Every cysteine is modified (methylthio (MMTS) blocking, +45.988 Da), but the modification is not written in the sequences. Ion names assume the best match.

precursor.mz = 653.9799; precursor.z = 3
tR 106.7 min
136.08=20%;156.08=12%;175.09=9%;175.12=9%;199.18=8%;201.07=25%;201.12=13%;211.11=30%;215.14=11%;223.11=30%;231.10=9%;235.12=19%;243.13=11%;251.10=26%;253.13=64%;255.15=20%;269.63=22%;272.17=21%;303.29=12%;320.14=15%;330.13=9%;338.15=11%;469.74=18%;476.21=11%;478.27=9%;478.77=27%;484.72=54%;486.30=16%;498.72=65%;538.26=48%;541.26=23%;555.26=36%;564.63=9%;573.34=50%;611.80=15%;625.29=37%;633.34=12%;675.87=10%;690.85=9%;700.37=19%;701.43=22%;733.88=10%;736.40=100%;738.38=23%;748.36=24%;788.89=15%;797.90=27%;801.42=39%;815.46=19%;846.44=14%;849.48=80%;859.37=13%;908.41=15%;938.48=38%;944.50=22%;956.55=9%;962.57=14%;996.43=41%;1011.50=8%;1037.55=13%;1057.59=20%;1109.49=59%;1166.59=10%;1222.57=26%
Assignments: [(156.08, "y1 +H"), (253.13, "y2 +P"), (538.26, "y5 +PST"), (269.63, "y5(2+)"), (625.29, "y6 +S"), (738.38, "y7 +L"), (908.41, "b9"), (1109.49, "b12 +SGG"), (1222.57, "b13 +L"), (235.12, "y2-18")]
First choice: DVGHLEEGASGGLLSPSTPH (confidence 90%)
Modifications: none
Calculated monoisotopic mass: 1958.9334 Da
Matched intensity: 21%
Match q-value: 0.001
Protein's organism: Mus musculus
Measured neutral mass: 1958.918 Da
Cleavage: one end was not made by the enzyme

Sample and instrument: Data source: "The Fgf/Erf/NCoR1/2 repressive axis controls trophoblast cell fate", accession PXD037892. The biological source of the sample is Mus musculus. Sample conditions: strain: TSGFP trophoblast stem cell line; material: trophoblast stem cells; genotype: Tbl1x-3xFlag overexpression; treatment: PD0325901; dose: 3 µM; extract: anti-FLAG co-immunoprecipitation of nuclear extract, on-bead digest; method: Q Exactive HF. The proteins underwent trypsin digestion. Dissociation method: HCD.